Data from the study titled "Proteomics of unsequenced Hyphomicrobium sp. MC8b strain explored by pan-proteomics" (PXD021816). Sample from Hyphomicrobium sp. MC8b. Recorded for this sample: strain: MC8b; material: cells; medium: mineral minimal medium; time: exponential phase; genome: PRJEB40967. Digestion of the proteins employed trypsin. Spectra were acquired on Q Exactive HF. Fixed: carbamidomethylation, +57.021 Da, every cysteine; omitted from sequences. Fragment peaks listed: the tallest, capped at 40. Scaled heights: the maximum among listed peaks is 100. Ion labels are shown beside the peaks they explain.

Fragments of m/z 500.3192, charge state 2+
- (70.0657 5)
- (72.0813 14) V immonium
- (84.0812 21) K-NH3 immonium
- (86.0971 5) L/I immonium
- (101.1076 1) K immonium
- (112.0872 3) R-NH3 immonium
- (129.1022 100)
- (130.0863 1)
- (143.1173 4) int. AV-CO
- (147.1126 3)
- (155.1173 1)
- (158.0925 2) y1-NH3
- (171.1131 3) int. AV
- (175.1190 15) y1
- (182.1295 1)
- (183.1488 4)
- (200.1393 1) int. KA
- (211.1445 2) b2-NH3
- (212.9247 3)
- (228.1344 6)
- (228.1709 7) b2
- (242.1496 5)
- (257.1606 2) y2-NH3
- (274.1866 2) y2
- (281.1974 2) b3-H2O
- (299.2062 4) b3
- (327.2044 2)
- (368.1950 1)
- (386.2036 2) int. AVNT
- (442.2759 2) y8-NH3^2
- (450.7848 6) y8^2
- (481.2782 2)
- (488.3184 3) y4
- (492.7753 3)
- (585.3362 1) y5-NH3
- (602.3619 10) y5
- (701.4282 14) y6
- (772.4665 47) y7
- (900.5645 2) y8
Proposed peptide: VKAVNTIVR
How sure: almost certain
Modified residues: none | Molecular formula: C44H82N14O12 | Precursor mass error: +0.2 ppm | Share of listed intensity explained: 56% | Protein match: Large ribosomal subunit protein uL23 (rplW, N0B7F8) | Location: 54-62 | Residues whose order the peaks leave open: T6-I7